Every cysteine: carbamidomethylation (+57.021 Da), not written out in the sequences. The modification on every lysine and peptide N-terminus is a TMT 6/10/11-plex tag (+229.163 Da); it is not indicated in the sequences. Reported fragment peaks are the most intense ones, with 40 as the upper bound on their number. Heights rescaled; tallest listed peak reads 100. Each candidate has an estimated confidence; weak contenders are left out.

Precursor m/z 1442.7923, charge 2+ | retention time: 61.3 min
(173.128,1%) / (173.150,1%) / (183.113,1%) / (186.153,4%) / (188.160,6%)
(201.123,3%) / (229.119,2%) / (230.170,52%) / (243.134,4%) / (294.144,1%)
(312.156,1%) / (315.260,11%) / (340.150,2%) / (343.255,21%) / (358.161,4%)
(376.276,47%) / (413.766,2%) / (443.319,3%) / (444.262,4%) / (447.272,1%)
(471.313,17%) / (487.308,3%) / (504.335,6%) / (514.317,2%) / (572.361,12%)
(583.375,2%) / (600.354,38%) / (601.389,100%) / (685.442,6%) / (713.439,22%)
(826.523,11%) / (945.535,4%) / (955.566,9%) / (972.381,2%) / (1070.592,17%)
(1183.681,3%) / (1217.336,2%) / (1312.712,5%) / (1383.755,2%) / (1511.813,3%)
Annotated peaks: 376.276 (y(1)), 504.335 (y(2)), 601.389 (y(3)), 945.535 (y(6)), 343.255 (b(1)), 471.313 (b(2)), 600.354 (b(3)), 713.439 (b(4)), 826.523 (b(5)), 955.566 (b(6)), 1070.592 (b(7)), 1183.681 (b(8)), 1312.712 (b(9)), 1383.755 (b(10)), 1511.813 (b(11)), 487.308 (y(2)-NH3), 583.375 (y(3)-H2O), 315.260 (a(1)), 443.319 (a(2)), 572.361 (a(3)), 685.442 (a(4)), 173.128 (VT-CO internal), 183.113 (VT-H2O internal), 201.123 (VT internal), 229.119 (DL internal), 243.134 (EI internal), 340.150 (IED-H2O internal), 358.161 (IED internal), 230.170 (tag ion)
Sequence: IQEIIEDLEAQVTVECAIPQK
Confidence in the match: 99%
Mods: only the fixed ones
Molecular formula: C121[13C]8H216N28[15N]2O41S
Precursor error: +1.1 ppm
Cleavages seen: 15 of 20
Protein: Vigilin (Hdlbp, Q8VDJ3)
Location: 863-883
Species: Mus musculus
Measured neutral mass: 2883.570 Da

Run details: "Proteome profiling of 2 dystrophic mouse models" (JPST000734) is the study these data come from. The sample analysed here came from Mus musculus. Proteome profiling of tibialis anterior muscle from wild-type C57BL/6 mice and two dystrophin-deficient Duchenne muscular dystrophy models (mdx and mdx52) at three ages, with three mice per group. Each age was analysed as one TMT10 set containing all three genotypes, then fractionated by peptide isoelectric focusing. The sample: strain: C57BL/6 background; material: tibialis anterior muscle; health: mixed: healthy and Duchenne muscular dystrophy models; multiplexed genotypes: wild type, mdx, mdx52 (3 mice each); fraction: IEF fraction 14. Proteolytic enzyme: trypsin. Acquired on Q Exactive with HCD.